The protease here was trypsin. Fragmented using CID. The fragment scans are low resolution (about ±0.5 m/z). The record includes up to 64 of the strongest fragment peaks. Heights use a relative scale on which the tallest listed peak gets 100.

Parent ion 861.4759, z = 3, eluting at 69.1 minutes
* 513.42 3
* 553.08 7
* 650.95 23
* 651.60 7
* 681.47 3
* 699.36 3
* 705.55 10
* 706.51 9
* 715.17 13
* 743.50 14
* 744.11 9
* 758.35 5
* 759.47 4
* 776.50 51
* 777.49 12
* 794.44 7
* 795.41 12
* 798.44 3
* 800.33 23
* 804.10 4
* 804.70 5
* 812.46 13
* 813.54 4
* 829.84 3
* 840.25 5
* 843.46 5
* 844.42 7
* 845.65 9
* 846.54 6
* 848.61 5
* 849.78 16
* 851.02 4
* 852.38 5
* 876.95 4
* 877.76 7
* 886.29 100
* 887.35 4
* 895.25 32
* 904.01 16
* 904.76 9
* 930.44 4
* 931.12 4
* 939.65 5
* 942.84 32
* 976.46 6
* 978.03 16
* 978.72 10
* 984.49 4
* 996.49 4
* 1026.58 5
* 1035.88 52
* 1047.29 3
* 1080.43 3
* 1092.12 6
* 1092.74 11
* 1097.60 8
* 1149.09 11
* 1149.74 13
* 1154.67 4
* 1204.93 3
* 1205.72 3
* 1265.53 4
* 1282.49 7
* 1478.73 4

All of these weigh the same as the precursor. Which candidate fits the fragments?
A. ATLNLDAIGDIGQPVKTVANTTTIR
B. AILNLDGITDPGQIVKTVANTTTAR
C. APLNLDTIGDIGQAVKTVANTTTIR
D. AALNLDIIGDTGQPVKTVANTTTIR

The answer is ATLNLDAIGDIGQPVKTVANTTTIR, option A. Looking at matched b and y ions, we get 29 for A, 3 for B, 14 for C and 19 for D.

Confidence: firm, 99%
Matched peaks: 705.55 y6 | 776.50 y7 +A | 976.46 y9 +TV | 650.95 y12(2+) +PVK | 715.17 y13(2+) +Q | 743.50 y14(2+) +G | 800.33 y15(2+) +I | 886.29 y17(2+) +GD | 942.84 y18(2+) +I | 978.03 y19(2+) +A | 1035.88 y20(2+) +D | 1092.12 y21(2+) +L | 1149.09 y22(2+) +N | 1205.72 y23(2+) +L | 513.42 b5 | 699.36 b7 +DA | 812.46 b8 +I | 984.49 b10 +GD | 1154.67 b12 +IG | 1478.73 b15 +QPV | 904.01 b18(2+) +KTV | 939.65 b19(2+) +A | 996.49 b20(2+) +N | 1047.29 b21(2+) +T | 1204.93 b24(2+) +TTI | 794.44 b8-18 | 845.65 b17-18(2+) | 895.25 b18-18(2+) | 1097.60 b11 or b22(2+) | 777.49 y7 isotope | 813.54 b8 isotope